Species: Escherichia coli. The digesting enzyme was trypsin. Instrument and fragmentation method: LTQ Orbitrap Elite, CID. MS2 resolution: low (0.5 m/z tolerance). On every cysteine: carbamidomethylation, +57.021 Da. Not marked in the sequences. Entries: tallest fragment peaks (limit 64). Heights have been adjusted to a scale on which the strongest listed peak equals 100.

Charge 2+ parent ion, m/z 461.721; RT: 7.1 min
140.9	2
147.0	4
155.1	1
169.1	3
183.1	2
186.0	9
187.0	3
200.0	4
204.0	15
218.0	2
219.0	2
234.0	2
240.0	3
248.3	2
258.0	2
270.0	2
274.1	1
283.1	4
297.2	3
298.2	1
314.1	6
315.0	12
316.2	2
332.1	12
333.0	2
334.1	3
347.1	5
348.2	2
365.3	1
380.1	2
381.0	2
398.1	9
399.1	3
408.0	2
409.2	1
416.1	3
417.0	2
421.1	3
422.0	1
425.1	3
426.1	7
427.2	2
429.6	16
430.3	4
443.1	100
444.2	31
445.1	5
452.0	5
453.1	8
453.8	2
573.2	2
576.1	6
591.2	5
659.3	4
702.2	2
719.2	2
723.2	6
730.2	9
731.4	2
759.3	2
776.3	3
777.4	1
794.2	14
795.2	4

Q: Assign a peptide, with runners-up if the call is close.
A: {"KAM[Oxidation]DEQGK": "99%"}

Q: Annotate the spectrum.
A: {"y1": 147.0, "b2-NH3": 183.1, "y2-H2O": 186.0, "b2": 200.0, "y2": 204.0, "y3-H2O": 314.1, "y3-NH3": 315.0, "y3": 332.1, "b3": 347.1, "y7^2": 398.1, "y4-H2O": 443.1, "y4-H2O isotope": 444.2, "y5": 576.1, "b5": 591.2, "b6": 719.2, "y6": 723.2, "y7": 794.2, "y7 isotope": 795.2}

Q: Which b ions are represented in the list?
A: b2, b3, b5 and b6.

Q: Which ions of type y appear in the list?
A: y1, y2, y3, y5, y6 and y7.

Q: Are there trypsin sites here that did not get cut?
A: 1, namely after K1.